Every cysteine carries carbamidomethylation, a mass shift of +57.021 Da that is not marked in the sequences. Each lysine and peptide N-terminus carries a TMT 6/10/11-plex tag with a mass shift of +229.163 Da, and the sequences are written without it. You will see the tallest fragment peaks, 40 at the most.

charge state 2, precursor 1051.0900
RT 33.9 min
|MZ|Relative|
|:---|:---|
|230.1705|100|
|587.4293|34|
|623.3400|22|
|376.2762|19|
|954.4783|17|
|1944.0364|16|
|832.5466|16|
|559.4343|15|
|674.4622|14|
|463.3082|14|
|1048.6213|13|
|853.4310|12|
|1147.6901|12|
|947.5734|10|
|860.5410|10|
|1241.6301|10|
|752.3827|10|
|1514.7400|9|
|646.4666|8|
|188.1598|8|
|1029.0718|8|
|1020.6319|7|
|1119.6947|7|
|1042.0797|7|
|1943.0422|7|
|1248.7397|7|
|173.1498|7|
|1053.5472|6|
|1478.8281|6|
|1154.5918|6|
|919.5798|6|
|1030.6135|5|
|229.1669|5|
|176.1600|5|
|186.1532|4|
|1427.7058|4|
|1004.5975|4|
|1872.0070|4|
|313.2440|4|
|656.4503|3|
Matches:
* KSWSTVTTECSK [confident, 99%]
Modifications: only the fixed ones
Monoisotopic mass: 2100.1494 Da
Precursor mass error: +7.6 ppm
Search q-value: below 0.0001
Order taken from the database: none
Identified fragments:
230.1705 intact tag
376.2762 y_1
463.3082 y_2
559.4343 a_1
587.4293 b_1
623.3400 y_3
646.4666 a_2
656.4503 b_2-18
674.4622 b_2
752.3827 y_4
832.5466 a_3
853.4310 y_5
860.5410 b_3
919.5798 a_4
947.5734 b_4
954.4783 y_6
1020.6319 a_5
1030.6135 b_5-18
1042.0797 parent-18(2+)
1048.6213 b_5
1053.5472 y_7
1119.6947 a_6
1147.6901 b_6
1154.5918 y_8
1241.6301 y_9
1248.7397 b_7
1427.7058 y_10
1478.8281 b_9
1514.7400 y_11

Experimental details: The analysed material came from Mus musculus. Proteolysis was carried out with trypsin. Spectra from Q Exactive HF.